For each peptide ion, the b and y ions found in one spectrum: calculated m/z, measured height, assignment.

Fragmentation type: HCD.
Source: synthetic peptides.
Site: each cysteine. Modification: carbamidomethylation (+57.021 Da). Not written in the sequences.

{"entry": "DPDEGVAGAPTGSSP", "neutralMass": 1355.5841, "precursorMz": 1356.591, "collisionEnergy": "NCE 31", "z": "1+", "mz_array": [213.087, 457.157, 514.178, 545.257, 613.246, 616.294, 684.284, 741.305, 812.342], "intensity_array": [100, 80, 230, 1000, 320, 130, 310, 290, 700], "annotation": ["b2+", "b4+", "b5+", "y6+", "b6+", "y7+", "b7+", "b8+", "b9+"]}

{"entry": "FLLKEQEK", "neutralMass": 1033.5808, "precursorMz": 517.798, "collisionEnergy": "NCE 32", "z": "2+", "mz_array": [147.113, 261.160, 276.155, 331.179, 374.244, 387.721, 404.214, 444.263, 502.339, 533.257, 631.381, 661.352, 759.440, 774.436, 887.520], "intensity_array": [120, 520, 40, 50, 30, 280, 80, 300, 10, 310, 40, 500, 40, 1000, 130], "annotation": ["y1+", "b2+", "y2+", "y5++", "b3+", "y6++", "y3+", "y7++", "b4+", "y4+", "b5+", "y5+", "b6+", "y6+", "y7+"]}

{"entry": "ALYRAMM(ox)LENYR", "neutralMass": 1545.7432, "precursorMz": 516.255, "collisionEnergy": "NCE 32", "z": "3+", "mz_array": [175.119, 185.128, 338.182, 347.680, 353.689, 427.207, 452.225, 504.293, 575.330, 581.268, 600.287, 605.291, 681.818, 694.352, 706.370, 738.360, 841.387, 853.406, 966.490, 1043.465], "intensity_array": [90, 210, 50, 10, 20, 30, 230, 40, 50, 250, 90, 10, 1000, 300, 310, 160, 30, 90, 20, 20], "annotation": ["y1+", "b2+", "y2+", "y5++", "b6++", "b7++", "y3+", "b4+", "b5+", "y4+", "y9++", "b10++", "y10++", "y5+", "b6+", "y11++", "y6+", "b7+", "b8+", "y8+"]}

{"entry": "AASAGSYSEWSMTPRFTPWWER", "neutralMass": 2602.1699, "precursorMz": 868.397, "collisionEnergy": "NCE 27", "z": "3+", "mz_array": [143.081, 175.119, 230.114, 301.151, 358.172, 445.204, 637.825, 688.349, 753.869, 773.373, 797.385, 890.425, 954.946, 998.462, 1079.994, 1123.510, 1152.021, 1187.539, 1231.055], "intensity_array": [120, 50, 130, 10, 20, 20, 80, 70, 30, 30, 190, 310, 240, 720, 500, 430, 1000, 240, 280], "annotation": ["b2+", "y1+", "b3+", "b4+", "b5+", "b6+", "y9++", "y10++", "y11++", "y5+", "y12++", "y13++", "y14++", "y15++", "y16++", "y17++", "y18++", "y19++", "y20++"]}

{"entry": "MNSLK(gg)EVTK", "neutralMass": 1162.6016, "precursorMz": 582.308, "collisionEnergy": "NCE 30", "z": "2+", "mz_array": [147.113, 246.091, 248.160, 333.123, 347.229, 416.250, 446.207, 459.766, 476.271, 516.788, 688.345, 718.409, 817.387, 831.493, 916.456, 918.525, 1017.503, 1032.568], "intensity_array": [220, 470, 220, 190, 100, 20, 20, 150, 260, 220, 30, 590, 20, 310, 40, 1000, 30, 390], "annotation": ["y1+", "b2+", "y2+", "b3+", "y3+", "y6++", "b4+", "y7++", "y4+", "y8++", "b5+", "y5+", "b6+", "y6+", "b7+", "y7+", "b8+", "y8+"]}

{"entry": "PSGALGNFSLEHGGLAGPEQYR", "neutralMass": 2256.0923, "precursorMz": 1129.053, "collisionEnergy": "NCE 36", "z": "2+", "mz_array": [175.119, 242.114, 313.151, 338.182, 426.235, 466.241, 597.299, 692.336, 749.358, 820.395, 990.500, 1047.522, 1184.581, 1313.623, 1426.707, 1513.739, 1660.808, 1774.851, 1831.872], "intensity_array": [200, 220, 640, 100, 70, 240, 90, 310, 540, 340, 310, 1000, 730, 460, 270, 400, 240, 110, 250], "annotation": ["y1+", "b3+", "b4+", "y2+", "b5+", "y3+", "b7+", "y5+", "y6+", "y7+", "y9+", "y10+", "y11+", "y12+", "y13+", "y14+", "y15+", "y16+", "y17+"]}

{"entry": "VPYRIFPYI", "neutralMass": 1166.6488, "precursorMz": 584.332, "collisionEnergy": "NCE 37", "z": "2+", "mz_array": [132.102, 197.128, 258.650, 295.165, 315.192, 388.726, 392.218, 437.253, 516.293, 539.286, 629.377, 776.445, 808.472, 971.535, 1036.562, 1068.588], "intensity_array": [330, 90, 40, 210, 60, 100, 230, 30, 400, 50, 280, 1000, 70, 350, 150, 600], "annotation": ["y1+", "b2+", "b4++", "y2+", "b5++", "b6++", "y3+", "b7++", "b4+", "y4+", "b5+", "b6+", "y6+", "y7+", "b8+", "y8+"]}

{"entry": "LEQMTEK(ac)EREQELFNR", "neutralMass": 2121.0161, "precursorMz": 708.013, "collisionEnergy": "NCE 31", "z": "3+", "mz_array": [175.119, 243.134, 289.162, 371.193, 436.230, 546.283, 549.314, 610.805, 678.357, 695.857, 760.379, 806.416, 810.902, 876.423, 935.458, 940.452, 1004.973], "intensity_array": [40, 190, 20, 140, 40, 110, 60, 140, 40, 310, 350, 30, 940, 950, 30, 1000, 310], "annotation": ["y1+", "b2+", "y2+", "b3+", "y3+", "y8++", "y4+", "y9++", "y5+", "y10++", "y11++", "y6+", "y12++", "y13++", "y7+", "y14++", "y15++"]}

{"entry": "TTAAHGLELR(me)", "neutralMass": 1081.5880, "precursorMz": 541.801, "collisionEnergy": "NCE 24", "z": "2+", "mz_array": [189.135, 203.103, 274.140, 302.219, 345.177, 369.716, 405.235, 431.261, 440.754, 482.236, 491.277, 539.257, 544.345, 601.367, 652.341, 738.426, 781.384, 809.463, 880.500, 894.468], "intensity_array": [100, 160, 190, 500, 170, 590, 400, 60, 970, 390, 280, 80, 110, 1000, 70, 760, 360, 240, 300, 70], "annotation": ["y1+", "b2+", "b3+", "y2+", "b4+", "y6++", "y7++", "y3+", "y8++", "b5+", "y9++", "b6+", "y4+", "y5+", "b7+", "y6+", "b8+", "y7+", "y8+", "b9+"]}